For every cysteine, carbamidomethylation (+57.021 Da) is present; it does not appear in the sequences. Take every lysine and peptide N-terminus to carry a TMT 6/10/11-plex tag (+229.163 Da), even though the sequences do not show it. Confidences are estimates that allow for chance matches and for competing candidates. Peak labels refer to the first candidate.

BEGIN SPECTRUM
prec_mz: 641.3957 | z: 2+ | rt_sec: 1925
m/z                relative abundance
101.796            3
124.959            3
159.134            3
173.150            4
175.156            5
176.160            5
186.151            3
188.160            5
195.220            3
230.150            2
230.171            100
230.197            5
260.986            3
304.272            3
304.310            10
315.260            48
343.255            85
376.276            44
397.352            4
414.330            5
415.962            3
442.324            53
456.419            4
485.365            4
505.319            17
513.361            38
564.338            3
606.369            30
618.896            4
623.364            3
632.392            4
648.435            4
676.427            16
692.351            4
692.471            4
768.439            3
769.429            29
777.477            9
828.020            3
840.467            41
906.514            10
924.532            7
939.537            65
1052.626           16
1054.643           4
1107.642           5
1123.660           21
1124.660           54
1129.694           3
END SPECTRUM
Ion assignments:
- 376.276: y1
- 505.319: y2
- 606.369: y3
- 769.429: y4
- 840.467: y5
- 939.537: y6
- 343.255: b1
- 442.324: b2
- 513.361: b3
- 676.427: b4
- 777.477: b5
- 906.514: b6
- 315.260: a1
- 414.330: a2
- 485.365: a3
- 632.392: prec-18^2
- 230.171: whole tag
Peptide candidates:
* IVAYTEK | 0.99
Monoisotopic mass: 1280.7746 Da | Precursor mass error: +1.8 ppm | Intensity explained: 74% | Backbone bonds with an ion: 6 of 6 | Source protein: Protein disulfide-isomerase A3 (Pdia3, P11598) | Location: 219-225 | Protein's organism: Rattus norvegicus | Residues whose order the peaks leave open: none

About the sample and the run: Organism(s): Rattus norvegicus. Recorded for this sample: material: adenohypophysis; multiplexed conditions: negative control and GnRH (gonadorelin) treated. Digest: trypsin. Instrument: Q Exactive HF (fragmentation by HCD).